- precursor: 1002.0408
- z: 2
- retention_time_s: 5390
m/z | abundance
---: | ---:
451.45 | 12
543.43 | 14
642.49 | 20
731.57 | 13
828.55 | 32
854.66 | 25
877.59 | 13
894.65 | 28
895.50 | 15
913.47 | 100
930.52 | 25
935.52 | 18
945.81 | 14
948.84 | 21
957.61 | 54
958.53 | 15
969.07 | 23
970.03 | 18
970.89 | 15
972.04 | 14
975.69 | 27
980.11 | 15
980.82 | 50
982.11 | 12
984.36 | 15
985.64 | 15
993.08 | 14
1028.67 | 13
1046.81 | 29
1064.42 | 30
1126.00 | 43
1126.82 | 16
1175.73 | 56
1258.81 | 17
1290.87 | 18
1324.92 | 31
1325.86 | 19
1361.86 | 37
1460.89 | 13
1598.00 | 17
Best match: [TMTpro]-THVADFAPEVAWVTR
Probability correct: 99%
Modifications: a TMTpro tag on the N-terminus
Calculated mass: 2002.0597 Da
Error: +3.7 ppm
Explained intensity: 38%
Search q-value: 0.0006
Source protein: Bifunctional glutamate/proline--tRNA ligase (EPRS1, P07814)
Precursor neutral mass: 2002.067 Da
Residues the ladder does not order: P8-E9, V10-R15
Annotation: 543.43 [b2+] | 642.49 [b3+] | 731.57 [y6+] | 828.55 [b5+] | 957.61 [y8+] | 958.53 [y8+ 13C] | 975.69 [b6+] | 993.08 [prec-H2O++] | 1028.67 [y9+] | 1046.81 [b7+] | 1175.73 [y10+] | 1290.87 [y11+] | 1361.86 [y12+] | 1460.89 [y13+] | 1598.00 [y14+]

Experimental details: Source organism: Homo sapiens. Conditions of this sample: strain: Ramos; material: cells. Protease: trypsin. These are CID spectra. Fragment tolerance: 0.5 m/z.